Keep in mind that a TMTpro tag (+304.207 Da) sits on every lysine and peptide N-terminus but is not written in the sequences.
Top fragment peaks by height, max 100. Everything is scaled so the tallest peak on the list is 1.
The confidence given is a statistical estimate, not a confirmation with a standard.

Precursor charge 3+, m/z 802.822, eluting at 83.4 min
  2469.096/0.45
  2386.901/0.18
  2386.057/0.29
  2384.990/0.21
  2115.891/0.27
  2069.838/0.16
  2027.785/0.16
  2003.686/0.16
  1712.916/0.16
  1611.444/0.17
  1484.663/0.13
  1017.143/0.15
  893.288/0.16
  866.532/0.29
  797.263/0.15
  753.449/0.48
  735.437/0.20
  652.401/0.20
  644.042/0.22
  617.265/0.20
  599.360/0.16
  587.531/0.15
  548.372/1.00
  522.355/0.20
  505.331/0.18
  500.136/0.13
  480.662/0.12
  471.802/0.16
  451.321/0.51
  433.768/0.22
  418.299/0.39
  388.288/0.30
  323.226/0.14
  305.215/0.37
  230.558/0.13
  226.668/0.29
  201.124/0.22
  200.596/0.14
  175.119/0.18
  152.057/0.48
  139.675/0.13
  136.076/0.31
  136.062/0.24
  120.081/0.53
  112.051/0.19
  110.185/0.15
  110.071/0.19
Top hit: ISFTILDAVISPPTVPK, probability 0.99
Elemental formula: C101[13C]14H190N20[15N]4O30; Calculated monoisotopic mass: 2405.4431 Da; Protein match: DNA-directed RNA polymerase I subunit RPA2 (POLR1B, Q9H9Y6); Position in protein: 73-89; Order taken from the database: L6-S11, P12-V15
Fragment ions: 120.081 -> imm F, 305.215 -> cleaved tag, 418.299 -> b1, 451.321 -> y1, 471.802 -> y6^2, 505.331 -> b2, 548.372 -> y2, 652.401 -> b3, 735.437 -> b4-H2O, 753.449 -> b4, 866.532 -> b5

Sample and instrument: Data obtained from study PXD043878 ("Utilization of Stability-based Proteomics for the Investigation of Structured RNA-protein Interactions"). This one is from Homo sapiens. Sample conditions: strain: LNCaP; material: nuclear lysate. Digest: trypsin. Fragment spectra were generated by HCD and measured on Orbitrap Exploris 480.